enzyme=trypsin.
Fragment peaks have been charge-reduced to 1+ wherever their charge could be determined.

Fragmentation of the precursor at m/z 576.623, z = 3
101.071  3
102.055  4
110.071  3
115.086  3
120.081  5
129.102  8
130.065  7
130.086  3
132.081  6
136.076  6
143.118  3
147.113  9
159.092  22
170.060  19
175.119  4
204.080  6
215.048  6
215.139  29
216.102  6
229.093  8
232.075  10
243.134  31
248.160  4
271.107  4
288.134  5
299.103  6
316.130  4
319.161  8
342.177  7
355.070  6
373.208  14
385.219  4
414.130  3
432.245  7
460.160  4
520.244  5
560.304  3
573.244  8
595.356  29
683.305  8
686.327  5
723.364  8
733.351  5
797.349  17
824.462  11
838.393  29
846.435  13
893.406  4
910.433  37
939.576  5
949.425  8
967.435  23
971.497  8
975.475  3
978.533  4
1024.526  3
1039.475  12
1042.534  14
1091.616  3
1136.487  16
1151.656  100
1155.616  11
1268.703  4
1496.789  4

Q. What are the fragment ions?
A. 147.11 y1+ +K, 248.16 y2+ +T, 385.22 y3+ +H, 595.36 y5+ +PL, 824.46 y7+ +TQ, 971.50 y8+ +M(+15.99), 1042.53 y9+ +A, 1155.62 y10+ +L, 1268.70 y11+ +I, 1496.79 y13+ +NN, 232.08 b2+ +AC(+57.02), 460.16 b4+ +NN, 573.24 b5+ +I, 686.33 b6+ +L, 129.10 y1-H2O+, 130.09 y1-NH3+, 978.53 y9-CH4SO+, 1024.53 y9-H2O+, 1091.62 y10-CH4SO+, 204.08 a2+, 342.18 int NNI, 101.07 imm(Q), 110.07 imm(H)

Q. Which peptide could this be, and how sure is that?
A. AC(+57.02)NNILAM(+15.99)TQPLHTK (99%)

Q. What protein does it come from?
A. Apoptosis inhibitor 5-like (LOC104234108, A0A1U7X184, Nicotiana sylvestris), residues 447 to 461 (shared; other genes: 2).